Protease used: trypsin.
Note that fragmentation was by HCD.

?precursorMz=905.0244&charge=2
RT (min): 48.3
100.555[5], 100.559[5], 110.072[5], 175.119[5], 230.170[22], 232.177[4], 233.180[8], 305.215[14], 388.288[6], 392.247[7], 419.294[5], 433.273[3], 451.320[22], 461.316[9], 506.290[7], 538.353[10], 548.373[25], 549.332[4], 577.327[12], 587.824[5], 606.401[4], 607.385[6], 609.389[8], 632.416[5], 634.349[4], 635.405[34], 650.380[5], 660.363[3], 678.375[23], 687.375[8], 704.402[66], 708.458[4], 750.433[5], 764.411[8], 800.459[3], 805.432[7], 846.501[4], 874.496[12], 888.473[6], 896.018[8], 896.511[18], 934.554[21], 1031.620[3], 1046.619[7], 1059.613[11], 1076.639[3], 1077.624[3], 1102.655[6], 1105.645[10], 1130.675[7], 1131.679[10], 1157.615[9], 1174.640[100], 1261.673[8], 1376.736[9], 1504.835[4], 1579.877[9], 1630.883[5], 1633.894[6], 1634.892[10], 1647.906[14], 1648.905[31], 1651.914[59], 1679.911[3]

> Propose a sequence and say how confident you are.
[TMTpro]-RAGDLLEDSPK[TMTpro], probability 99%

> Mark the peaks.
b_8 1174.640
b_4 704.402
y_3 635.405
y_2 548.373
y_1 451.320
parent-NH3++ 896.511
tag ion 305.215
b_7 1059.613
y_7 1105.645
b_8-NH3 1157.615
b_1 461.316
parent-H2O++ 896.018
b_4-NH3 687.375
b_9 1261.673
b_8++ 587.824
y_4 750.433
a_7 1031.620
b_5-NH3 800.459

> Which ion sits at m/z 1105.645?
Peak m/z 1105.645 -> y_7: the last 7 residues (LLEDSPK), charge 1+.

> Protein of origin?
Hepatoma-derived growth factor (HDGF, P51858, Homo sapiens), residues 157 to 167.

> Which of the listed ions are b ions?
b1, b4, b7, b8 and b9.

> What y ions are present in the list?
y1, y2, y3, y4 and y7.